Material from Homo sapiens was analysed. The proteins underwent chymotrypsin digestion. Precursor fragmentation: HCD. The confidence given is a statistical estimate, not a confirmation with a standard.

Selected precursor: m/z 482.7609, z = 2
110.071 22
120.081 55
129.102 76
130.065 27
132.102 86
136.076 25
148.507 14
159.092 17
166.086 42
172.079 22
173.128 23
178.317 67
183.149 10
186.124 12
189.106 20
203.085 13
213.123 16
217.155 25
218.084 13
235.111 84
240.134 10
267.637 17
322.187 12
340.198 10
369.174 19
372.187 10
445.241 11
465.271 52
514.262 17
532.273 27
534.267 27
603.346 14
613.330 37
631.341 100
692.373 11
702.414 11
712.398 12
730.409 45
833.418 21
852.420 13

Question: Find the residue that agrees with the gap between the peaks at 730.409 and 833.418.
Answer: Delta = 103.009; match: cysteine (C) (residue mass 103.009).

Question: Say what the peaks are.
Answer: {"132.102": "y1", "235.111": "y2", "445.241": "b5", "532.273": "b6", "631.341": "b7", "730.409": "b8", "833.418": "b9", "514.262": "b6-H2O", "613.330": "b7-H2O", "712.398": "b8-H2O", "603.346": "a7", "702.414": "a8"}

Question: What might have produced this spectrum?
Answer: KSGTASVVCL
Estimated probability: 99%